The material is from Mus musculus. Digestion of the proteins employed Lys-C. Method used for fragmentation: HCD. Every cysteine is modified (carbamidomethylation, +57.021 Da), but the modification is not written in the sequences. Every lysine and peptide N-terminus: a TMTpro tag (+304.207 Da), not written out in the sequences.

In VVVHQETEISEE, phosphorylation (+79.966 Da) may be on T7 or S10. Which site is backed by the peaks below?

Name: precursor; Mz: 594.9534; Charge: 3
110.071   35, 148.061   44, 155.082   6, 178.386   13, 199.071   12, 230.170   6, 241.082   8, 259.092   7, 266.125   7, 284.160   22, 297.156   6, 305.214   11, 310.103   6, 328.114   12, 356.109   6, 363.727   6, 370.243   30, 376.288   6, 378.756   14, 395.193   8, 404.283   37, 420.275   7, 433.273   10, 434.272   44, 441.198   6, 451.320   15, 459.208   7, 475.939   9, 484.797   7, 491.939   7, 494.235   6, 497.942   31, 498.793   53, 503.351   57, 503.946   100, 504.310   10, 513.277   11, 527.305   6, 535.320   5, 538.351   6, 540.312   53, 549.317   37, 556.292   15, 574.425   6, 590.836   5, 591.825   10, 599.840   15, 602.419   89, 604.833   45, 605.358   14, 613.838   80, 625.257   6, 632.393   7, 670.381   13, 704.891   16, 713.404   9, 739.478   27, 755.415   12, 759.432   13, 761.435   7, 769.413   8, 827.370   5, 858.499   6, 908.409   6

Placement on S10 fits b7++ at 549.317, b8++ at 613.838 and b9++ at 670.381; placement on T7 does not. VVVHQETEIS[Phospho]EE, with S10 as the site.

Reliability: highly likely
Not ruled out: VVVHQET[Phospho]EISEE, less likely
Fragment matches, taking the likeliest candidate: 110.071 -> immonium H; 148.061 -> y1; 259.092 -> y2-H2O; 266.125 -> internal HQ; 305.214 -> intact tag; 370.243 -> b4++; 376.288 -> a1; 404.283 -> b1; 434.272 -> b5++; 459.208 -> y4-H3PO4; 494.235 -> internal VHQE; 498.793 -> b6++; 503.351 -> b2; 540.312 -> b7-H2O++; 549.317 -> b7++; 574.425 -> a3; 602.419 -> b3; 604.833 -> b8-H2O++; 613.838 -> b8++; 670.381 -> b9++; 704.891 -> b10-H3PO4++; 739.478 -> b4; 769.413 -> b11-H3PO4++